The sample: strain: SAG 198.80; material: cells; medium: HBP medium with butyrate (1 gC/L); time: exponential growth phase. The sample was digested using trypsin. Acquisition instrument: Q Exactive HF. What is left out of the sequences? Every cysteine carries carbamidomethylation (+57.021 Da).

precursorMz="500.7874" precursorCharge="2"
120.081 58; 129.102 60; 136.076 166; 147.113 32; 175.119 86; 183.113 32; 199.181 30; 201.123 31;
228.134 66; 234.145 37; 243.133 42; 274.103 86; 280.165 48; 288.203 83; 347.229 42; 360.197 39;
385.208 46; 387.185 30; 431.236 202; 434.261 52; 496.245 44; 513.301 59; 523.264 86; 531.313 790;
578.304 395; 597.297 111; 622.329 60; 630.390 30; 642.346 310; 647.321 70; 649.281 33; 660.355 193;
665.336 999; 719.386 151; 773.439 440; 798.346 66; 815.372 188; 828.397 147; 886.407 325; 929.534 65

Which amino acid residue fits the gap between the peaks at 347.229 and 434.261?
Taking the difference yields 87.032, in agreement with serine (S), residue mass 87.032.

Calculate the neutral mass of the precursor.
999.560 Da = 2 × (m/z − 1.00728).

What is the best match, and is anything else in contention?
1. AGVLEPSLSK [secure, 99%]

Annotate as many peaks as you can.
129.102 [y1-H2O+]; 147.113 [y1+]; 228.134 [b3+]; 234.145 [y2+]; 347.229 [y3+]; 385.208 [int PSLS]; 434.261 [y4+]; 513.301 [y5-H2O+]; 531.313 [y5+]; 642.346 [y6-H2O+]; 660.355 [y6+]; 773.439 [y7+]; 929.534 [y9+]

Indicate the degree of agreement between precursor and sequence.
By calculation the m/z is 500.7873, which means an error of +0.2 ppm.

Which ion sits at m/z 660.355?
That's y6+ at m/z 660.355, in other words the last 6 residues (EPSLSK), charge 1+.